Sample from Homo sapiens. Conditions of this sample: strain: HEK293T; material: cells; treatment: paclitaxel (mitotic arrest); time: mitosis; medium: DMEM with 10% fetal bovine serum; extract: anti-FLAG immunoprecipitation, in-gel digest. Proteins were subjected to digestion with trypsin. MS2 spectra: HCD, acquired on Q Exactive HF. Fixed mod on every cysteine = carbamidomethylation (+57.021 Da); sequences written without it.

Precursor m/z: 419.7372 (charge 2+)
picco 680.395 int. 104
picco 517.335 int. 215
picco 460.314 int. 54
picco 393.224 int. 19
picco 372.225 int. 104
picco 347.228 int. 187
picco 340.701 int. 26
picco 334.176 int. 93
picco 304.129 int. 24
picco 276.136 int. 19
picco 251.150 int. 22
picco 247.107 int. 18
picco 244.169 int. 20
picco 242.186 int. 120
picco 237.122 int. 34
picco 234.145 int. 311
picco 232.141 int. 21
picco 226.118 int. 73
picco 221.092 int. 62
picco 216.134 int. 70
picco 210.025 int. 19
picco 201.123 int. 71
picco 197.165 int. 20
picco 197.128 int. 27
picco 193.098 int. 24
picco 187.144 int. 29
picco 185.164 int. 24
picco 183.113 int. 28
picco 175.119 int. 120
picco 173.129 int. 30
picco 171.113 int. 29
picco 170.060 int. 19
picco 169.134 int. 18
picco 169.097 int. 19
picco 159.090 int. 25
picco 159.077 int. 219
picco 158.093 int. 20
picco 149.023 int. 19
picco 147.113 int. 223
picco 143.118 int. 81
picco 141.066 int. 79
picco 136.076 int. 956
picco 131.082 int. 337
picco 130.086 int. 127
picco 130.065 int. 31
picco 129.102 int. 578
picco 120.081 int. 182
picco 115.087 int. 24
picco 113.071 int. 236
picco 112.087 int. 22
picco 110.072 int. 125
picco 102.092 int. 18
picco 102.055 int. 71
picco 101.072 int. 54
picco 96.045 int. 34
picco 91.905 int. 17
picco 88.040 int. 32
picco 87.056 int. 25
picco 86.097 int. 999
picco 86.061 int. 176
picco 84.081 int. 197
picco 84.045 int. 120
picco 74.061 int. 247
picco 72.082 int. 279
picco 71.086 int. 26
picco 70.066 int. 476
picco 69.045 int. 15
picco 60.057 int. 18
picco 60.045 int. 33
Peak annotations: 147.113: y1; 234.145: y2; 347.228: y3; 460.314: y4; 517.335: y5; 680.395: y6; 340.701: y6++; 159.077: b2; 129.102: y1-H2O; 130.086: y1-NH3; 216.134: y2-H2O; 141.066: b2-H2O; 304.129: b3-H2O; 131.082: a2; 143.118: internal GI-CO; 171.113: internal GI; 173.129: internal LS-CO; 183.113: internal LS-H2O; 193.098: internal YG-CO; 201.123: internal LS; 221.092: internal YG; 334.176: internal YGI; 60.045: imm S; 74.061: imm T; 84.081: imm K-NH3; 86.097: imm L/I; 136.076: imm Y
Suggested sequence: GTYGILSK (prob. 99%)
PTMs: none; Error: +0.3 ppm; Cleavages seen: 6 of 7; Measured neutral mass: 837.460 Da; Order not fixed by the main ion series: G1-T2